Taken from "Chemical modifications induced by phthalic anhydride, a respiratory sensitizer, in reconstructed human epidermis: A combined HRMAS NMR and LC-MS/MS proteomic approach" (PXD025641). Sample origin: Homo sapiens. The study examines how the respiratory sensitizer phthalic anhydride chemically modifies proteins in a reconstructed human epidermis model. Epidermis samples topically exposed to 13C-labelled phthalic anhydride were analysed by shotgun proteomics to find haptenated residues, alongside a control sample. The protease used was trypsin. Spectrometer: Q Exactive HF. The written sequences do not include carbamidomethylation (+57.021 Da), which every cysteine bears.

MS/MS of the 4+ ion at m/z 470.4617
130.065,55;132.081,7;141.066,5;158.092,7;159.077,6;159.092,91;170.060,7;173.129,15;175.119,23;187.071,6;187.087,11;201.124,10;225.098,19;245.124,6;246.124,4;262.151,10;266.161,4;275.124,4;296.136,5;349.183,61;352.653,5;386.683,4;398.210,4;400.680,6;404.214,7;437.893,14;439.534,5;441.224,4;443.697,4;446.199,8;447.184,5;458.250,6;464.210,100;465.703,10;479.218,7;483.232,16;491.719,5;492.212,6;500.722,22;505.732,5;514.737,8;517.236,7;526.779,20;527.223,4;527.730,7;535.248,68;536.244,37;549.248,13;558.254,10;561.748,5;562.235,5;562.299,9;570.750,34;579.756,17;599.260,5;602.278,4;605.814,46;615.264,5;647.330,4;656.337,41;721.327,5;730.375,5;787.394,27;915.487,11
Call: HSGSR(+0.98)HHEAASWADSSR
Confidence: 40%
Observed mass: 1877.818 Da
Fragment matches: 175.12 -> y(1), 262.15 -> y(2), 349.18 -> y(3), 464.21 -> y(4), 535.25 -> y(5), 721.33 -> y(6), 225.10 -> b(2), 400.68 -> b(7)(2+), 500.72 -> b(9)(2+), 536.24 -> b(10)(2+), 579.76 -> b(11)(2+), 158.09 -> y(1)-NH3, 245.12 -> y(2)-NH3, 446.20 -> y(4)-H2O, 447.18 -> y(4)-NH3, 517.24 -> y(5)-H2O, 352.65 -> y(6)-NH3(2+), 491.72 -> b(9)-H2O(2+), 492.21 -> b(9)-NH3(2+), 527.73 -> b(10)-NH3(2+), 570.75 -> b(11)-H2O(2+), 141.07 -> internal AS-H2O, 159.08 -> internal AS, 187.07 -> internal AD, 275.12 -> internal HH, 159.09 -> imm. W